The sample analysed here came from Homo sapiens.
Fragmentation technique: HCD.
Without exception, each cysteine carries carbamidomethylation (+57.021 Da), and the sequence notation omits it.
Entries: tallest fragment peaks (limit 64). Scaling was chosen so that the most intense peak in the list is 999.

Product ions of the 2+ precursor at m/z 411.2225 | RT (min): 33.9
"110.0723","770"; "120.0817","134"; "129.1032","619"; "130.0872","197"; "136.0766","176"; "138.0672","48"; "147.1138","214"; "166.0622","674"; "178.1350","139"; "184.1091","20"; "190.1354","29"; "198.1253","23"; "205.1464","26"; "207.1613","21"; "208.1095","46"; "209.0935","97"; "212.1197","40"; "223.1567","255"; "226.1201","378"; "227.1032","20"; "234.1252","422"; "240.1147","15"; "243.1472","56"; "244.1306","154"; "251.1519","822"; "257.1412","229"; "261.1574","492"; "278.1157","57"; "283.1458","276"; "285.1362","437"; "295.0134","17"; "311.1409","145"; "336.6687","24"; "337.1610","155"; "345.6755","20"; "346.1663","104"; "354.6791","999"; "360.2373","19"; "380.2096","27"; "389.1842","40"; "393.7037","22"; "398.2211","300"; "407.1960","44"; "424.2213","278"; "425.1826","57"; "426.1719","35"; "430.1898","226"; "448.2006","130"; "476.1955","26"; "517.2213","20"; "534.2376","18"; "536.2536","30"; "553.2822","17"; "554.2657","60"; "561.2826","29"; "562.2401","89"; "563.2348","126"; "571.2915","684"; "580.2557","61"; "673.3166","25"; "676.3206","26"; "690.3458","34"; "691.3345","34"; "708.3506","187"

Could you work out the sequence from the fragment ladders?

The precursor ion (m/z 411.2225, charge 2+) has a neutral mass of 820.430 Da.

In the y series, reading runs from the C-terminus and begins at water plus a proton (19.018):
y1 147.1138: +128.0960 = K
y2 261.1574: +114.0436 = N
y3 424.2213: +163.0639 = Y
y4 571.2915: +147.0702 = F
y5 708.3506: +137.0591 = H
MH+ exceeds the last y ion by 113.09, corresponding to L/I

b-ion ladder, read starting at the N-terminus, from a single proton (1.007):
b2 251.1519: +250.1446 = a gap, perhaps H + L/I
b3 398.2211: +147.0692 = F
b4 561.2826: +163.0615 = Y
Whole peptide (MH+, less water) minus the last b ion: 242.14 = a gap, perhaps E + L/I, or K + N

The spectrum matches IHFYNK, whose calculated mass is 820.423 Da. Caveat: nothing in these steps tells L from I.

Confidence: 99%
Peak assignments:
| m/z | ion |
|---|---|
| 110.0723 | H immonium |
| 120.0817 | F immonium |
| 129.1032 | y1-18 |
| 130.0872 | y1-17 |
| 136.0766 | Y immonium |
| 147.1138 | y1 |
| 223.1567 | a2 |
| 243.1472 | y2-18 |
| 244.1306 | y2-17 |
| 251.1519 | b2 |
| 257.1412 | HF-28 internal |
| 261.1574 | y2 |
| 278.1157 | YN internal |
| 283.1458 | FY-28 internal |
| 285.1362 | HF internal |
| 311.1409 | FY internal |
| 346.1663 | y5-17^2 |
| 354.6791 | y5^2 |
| 380.2096 | b3-18 |
| 398.2211 | b3 |
| 407.1960 | y3-17 |
| 424.2213 | y3 |
| 425.1826 | FYN internal |
| 448.2006 | HFY internal |
| 553.2822 | y4-18 |
| 554.2657 | y4-17 |
| 561.2826 | b4 |
| 562.2401 | HFYN internal |
| 571.2915 | y4 |
| 708.3506 | y5 |